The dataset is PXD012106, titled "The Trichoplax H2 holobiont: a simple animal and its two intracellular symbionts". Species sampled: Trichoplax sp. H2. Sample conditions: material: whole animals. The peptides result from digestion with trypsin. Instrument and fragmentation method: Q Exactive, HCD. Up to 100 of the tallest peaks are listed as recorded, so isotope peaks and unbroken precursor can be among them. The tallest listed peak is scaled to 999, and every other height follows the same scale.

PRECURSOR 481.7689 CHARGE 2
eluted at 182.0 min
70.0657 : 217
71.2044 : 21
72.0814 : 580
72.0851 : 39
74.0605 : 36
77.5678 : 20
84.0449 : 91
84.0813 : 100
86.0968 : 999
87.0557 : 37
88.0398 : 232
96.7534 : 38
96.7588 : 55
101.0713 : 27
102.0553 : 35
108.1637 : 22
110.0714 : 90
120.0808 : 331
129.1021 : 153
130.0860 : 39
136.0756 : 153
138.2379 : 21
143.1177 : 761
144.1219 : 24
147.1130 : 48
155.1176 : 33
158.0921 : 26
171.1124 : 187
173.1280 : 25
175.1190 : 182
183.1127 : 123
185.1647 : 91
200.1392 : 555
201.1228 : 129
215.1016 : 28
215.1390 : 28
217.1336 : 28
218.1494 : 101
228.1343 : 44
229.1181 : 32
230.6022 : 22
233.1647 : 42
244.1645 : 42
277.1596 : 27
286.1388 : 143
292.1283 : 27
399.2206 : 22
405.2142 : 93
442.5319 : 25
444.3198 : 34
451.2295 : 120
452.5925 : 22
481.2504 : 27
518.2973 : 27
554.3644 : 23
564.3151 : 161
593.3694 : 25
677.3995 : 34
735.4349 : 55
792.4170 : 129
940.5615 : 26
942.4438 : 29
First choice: AVDIIFER
Chance of being right: 98%
Modified residues: none; Monoisotopic mass: 961.5233 Da; Precursor error: -0.0 ppm; Explained intensity: 61%; Cleavages seen: 5 of 7; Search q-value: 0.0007; From protein: Galactokinase (TRIADDRAFT_53667, B3RPU6); Measured neutral mass: 961.523 Da; Order taken from the database: A1-V2, F6-E7
Peak identities:
72.08	Imm-V
84.04	Imm-E-18
86.10	Imm-L/I
88.04	Imm-D
102.06	Imm-E
120.08	Imm-F
143.12	a2
144.12	a2 isotope
158.09	y1-17
171.11	b2
175.12	y1
201.12	DI-28 internal
215.10	VD internal
229.12	DI internal
286.14	b3
399.22	b4
451.23	y3
564.32	y4
677.40	y5
792.42	y6